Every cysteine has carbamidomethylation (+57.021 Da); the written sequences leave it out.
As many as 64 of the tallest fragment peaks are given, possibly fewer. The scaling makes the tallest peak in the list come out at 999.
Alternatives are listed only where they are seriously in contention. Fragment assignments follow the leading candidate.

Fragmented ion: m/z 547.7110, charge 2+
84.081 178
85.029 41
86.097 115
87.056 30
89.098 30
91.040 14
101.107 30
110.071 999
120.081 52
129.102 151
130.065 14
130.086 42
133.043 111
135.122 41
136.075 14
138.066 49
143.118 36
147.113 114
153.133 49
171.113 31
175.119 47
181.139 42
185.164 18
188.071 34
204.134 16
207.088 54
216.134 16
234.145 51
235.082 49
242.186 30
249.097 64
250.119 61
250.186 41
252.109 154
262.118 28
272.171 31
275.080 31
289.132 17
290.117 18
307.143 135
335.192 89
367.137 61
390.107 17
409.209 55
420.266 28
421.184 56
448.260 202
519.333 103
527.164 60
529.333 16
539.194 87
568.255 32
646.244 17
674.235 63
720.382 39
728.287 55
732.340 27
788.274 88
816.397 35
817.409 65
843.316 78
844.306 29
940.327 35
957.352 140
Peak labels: 147.113 [y1], 307.143 [y2], 421.184 [y3], 568.255 [y4], 728.287 [y5], 843.316 [y6], 957.352 [y7], 252.109 [b2], 367.137 [b3], 527.164 [b4], 674.235 [b5], 788.274 [b6], 129.102 [y1-H2O], 130.086 [y1-NH3], 289.132 [y2-H2O], 290.117 [y2-NH3], 940.327 [y7-NH3], 235.082 [b2-NH3], 646.244 [a5], 539.194 [parent-NH3 2+], 262.118 [internal FN], 275.080 [internal NC], 390.107 [internal NDC], 84.081 [imm K-NH3], 87.056 [imm N], 101.107 [imm K], 110.071 [imm H], 120.081 [imm F], 133.043 [imm C(cam)]
Top hit: HNDCFNCK, confident
Mods: only the fixed ones | Mass error: +0.5 ppm | Backbone bonds with an ion: 7 of 7 | Taxon: Homo sapiens | Precursor neutral mass: 1093.407 Da | Residues the ladder does not order: none

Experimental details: The biological source of the sample is Homo sapiens. Sample details: strain: HCA2-hTert; material: primary fibroblasts; genotype: ATG7 knockout; treatment: heavy SILAC labeling (13C6 Arg, 13C6 Lys); time: 2 days of labeling; medium: SILAC MEM with 15% dialyzed FBS; setting: confluent quiescent culture. The fragments were produced by HCD.